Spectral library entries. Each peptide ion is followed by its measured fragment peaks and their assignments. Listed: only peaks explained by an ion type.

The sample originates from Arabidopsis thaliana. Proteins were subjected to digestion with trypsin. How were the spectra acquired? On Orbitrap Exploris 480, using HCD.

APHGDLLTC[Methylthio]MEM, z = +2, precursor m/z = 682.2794
150.059, 609 [y1]
169.097, 73 [b2]
261.091, 999 [y2-18]
279.102, 76 [y2]
306.158, 82 [b3]
394.209, 65 [b8-18(2+)]
407.170, 85 [internal PHGD]
468.709, 83 [b9-18(2+)]
478.207, 86 [b5]
520.254, 85 [internal PHGDL]
563.295, 62 [a6]
591.288, 187 [b6]
633.341, 72 [internal PHGDLL]
676.381, 101 [a7]
704.374, 270 [b7]
787.412, 329 [b8-18]
805.423, 223 [b8]
926.428, 81 [a9]
936.407, 253 [b9-18]
954.419, 662 [b9]
1085.457, 214 [b10]
1214.501, 86 [b11]
Reliability: very strong, 99%

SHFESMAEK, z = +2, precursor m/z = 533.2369
120.081, 51 [immonium F]
129.103, 319 [y1-18]
130.087, 206 [y1-17]
147.113, 331 [y1]
197.104, 205 [a2]
207.088, 103 [b2-18]
225.099, 999 [b2]
258.146, 139 [y2-18]
276.156, 87 [y2]
277.118, 40 [internal FE]
290.118, 36 [internal SMA]
347.193, 126 [y3]
354.158, 62 [b3-18]
364.151, 102 [internal FES]
372.167, 145 [b3]
419.162, 33 [internal ESMA]
489.723, 235 [y8(2+)]
524.235, 32 [p-18(2+)]
565.267, 191 [y5]
570.233, 89 [b5-18]
588.246, 43 [b5]
676.299, 31 [y6-18]
694.309, 186 [y6]
701.271, 63 [b6-18]
719.280, 58 [b6]
790.319, 106 [b7]
841.377, 706 [y7]
Reliability: very strong, 99%

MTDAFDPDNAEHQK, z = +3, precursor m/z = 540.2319
120.081, 702 [immonium F]
129.103, 152 [y1-18]
130.087, 61 [y1-17]
147.113, 147 [y1]
159.077, 204 [internal DA-28]
185.093, 88 [internal DP-28]
187.072, 239 [internal DA]
189.087, 75 [internal TD-28]
191.118, 105 [internal AF-28]
205.101, 418 [a2]
213.087, 129 [internal DP]
215.086, 49 [b2-18]
217.083, 337 [internal TD]
219.113, 91 [internal AF]
233.096, 236 [b2]
235.108, 60 [internal FD-28]
257.161, 66 [y2-18]
258.146, 112 [y2-17]
263.103, 193 [internal FD]
270.110, 44 [internal TDA-18]
275.173, 87 [y2]
288.119, 355 [internal TDA]
327.131, 70 [internal PDN]
330.113, 93 [b3-18]
334.140, 186 [internal DAF]
348.123, 141 [b3]
412.231, 225 [y3]
449.167, 74 [internal DAFD]
460.716, 60 [y8-18(2+)]
461.207, 81 [y8-17(2+)]
469.721, 610 [y8(2+)]
518.720, 47 [y9-17(2+)]
523.265, 45 [y4-18]
527.238, 116 [y9(2+)]
600.769, 50 [y10(2+)]
612.311, 168 [y5]
663.245, 60 [b6-18]
664.269, 90 [internal PDNAEH]
681.253, 46 [b6]
709.328, 55 [y6-17]
726.355, 228 [y6]
841.383, 181 [y7]
920.424, 64 [y8-18]
921.410, 127 [y8-17]
938.435, 999 [y8]
1036.440, 52 [y9-17]
1053.462, 271 [y9]
1200.541, 77 [y10]
Reliability: very strong, 99%